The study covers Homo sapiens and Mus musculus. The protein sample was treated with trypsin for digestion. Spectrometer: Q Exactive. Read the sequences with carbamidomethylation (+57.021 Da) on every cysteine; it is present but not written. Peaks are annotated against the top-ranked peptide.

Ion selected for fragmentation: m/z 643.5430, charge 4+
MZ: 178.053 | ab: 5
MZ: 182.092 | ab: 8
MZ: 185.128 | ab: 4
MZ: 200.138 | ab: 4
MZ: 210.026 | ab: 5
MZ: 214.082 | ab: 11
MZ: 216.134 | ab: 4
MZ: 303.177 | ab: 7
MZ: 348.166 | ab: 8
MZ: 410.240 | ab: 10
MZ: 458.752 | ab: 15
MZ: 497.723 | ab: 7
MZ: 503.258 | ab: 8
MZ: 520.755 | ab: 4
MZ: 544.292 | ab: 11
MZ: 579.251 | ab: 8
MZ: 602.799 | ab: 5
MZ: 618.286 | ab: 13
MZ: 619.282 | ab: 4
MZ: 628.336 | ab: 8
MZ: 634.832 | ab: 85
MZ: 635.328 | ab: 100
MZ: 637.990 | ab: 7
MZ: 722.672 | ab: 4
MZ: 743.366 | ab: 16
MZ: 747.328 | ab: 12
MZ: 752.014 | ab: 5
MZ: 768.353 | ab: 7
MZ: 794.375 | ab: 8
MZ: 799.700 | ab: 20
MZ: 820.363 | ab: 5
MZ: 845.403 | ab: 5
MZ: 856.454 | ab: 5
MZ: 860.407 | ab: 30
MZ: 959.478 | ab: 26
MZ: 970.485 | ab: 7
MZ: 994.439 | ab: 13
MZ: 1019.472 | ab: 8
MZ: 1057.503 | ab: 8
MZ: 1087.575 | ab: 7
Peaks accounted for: y5 (628.34), y6 (743.37), y7 (856.45), y8 (970.49), y10++ (602.80), y13++ (768.35), y19+++ (722.67), y22+++ (799.70), y9-NH3++ (520.76), b3-H2O (214.08)
Call: SSGSSEGQSKTESDFSNLDSEKHK (highly likely, 90%)
Modified residues: none
Chemical formula: C103H163N31O46
Explained intensity: 16%
Cleavages seen: 8 of 23
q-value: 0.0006
From protein: tRNA N(3)-cytidine methyltransferase METTL8, mitochondrial (METTL8, Q9H825)
Precursor neutral mass: 2570.143 Da
Residues whose order the peaks leave open: G3-S5, E6-T11, E12-D14, F15-S16, S20-K24